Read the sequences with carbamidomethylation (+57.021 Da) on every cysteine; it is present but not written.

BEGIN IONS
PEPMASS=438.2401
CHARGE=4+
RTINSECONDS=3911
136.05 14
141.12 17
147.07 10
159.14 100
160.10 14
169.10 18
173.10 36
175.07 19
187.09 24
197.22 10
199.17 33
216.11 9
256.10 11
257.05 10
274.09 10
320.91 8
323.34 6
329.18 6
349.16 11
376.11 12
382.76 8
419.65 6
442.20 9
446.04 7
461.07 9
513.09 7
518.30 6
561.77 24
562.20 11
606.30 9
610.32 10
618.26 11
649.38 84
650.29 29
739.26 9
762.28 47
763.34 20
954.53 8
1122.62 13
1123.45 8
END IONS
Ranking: {"SVSIKIPASKEFNSDK": "99%"}
PTMs: none
Molecular formula: C77H128N20O26
Intensity explained: 42%
Species: Mus musculus
Order not shown by the fragments: S1-V2, I4-K5, F12-N13, S14-D15
Labelled peaks: {"147.07": "y(1)", "159.14": "a(2)", "169.10": "b(2)-H2O", "175.07": "y(3)++", "187.09": "b(2)", "256.10": "b(3)-H2O", "274.09": "b(3)", "349.16": "y(3)", "442.20": "b(9)++", "446.04": "y(4)-NH3", "513.09": "y(9)++", "561.77": "y(10)++", "610.32": "y(5)", "618.26": "y(11)++", "739.26": "y(6)", "954.53": "y(8)", "1122.62": "y(10) or b(11)-H2O"}

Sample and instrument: Source species: Mus musculus. Digestion protease: trypsin. Fragment masses are of low resolution, good to about 0.5 m/z.